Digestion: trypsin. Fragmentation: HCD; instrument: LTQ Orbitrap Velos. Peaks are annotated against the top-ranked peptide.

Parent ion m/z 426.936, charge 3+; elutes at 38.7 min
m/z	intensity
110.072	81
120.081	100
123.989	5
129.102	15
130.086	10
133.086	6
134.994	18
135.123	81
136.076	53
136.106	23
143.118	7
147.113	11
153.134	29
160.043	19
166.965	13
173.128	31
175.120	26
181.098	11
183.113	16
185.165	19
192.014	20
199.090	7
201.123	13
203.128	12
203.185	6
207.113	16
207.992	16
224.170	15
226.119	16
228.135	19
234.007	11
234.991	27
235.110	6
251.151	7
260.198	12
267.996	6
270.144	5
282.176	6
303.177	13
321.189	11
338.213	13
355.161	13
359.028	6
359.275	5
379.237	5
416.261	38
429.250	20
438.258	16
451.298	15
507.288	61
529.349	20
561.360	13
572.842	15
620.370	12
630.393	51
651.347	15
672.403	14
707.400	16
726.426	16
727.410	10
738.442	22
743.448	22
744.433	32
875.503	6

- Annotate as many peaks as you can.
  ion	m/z
y(1) +K[Label:13C(6)]	153.134
y(2) +A	224.170
y(3) +N	338.213
y(4) +L	451.298
y(7) +SSI	738.442
y(8) +H	875.503
y(8) 2+	438.258
y(11) 2+ +LGV	572.842
y(1)-H2O	135.123
y(1)-NH3	136.106
y(3)-NH3	321.189
y(8)-H2O 2+	429.250
H immonium	110.072

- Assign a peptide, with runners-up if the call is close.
  K[Label:13C(6)]LGVHSSILNAK[Label:13C(6)] (confidence 99%)

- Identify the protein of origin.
  MORC family CW-type zinc finger protein 3 (Morc3, F7BJB9), residues 547 to 558.

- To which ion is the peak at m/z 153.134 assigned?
  Identity of m/z 153.134: y(1) - the last residue (K), charge 1+.

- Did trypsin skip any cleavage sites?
  No.

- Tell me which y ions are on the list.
  y1, y2, y3, y4, y7, y8 and y11.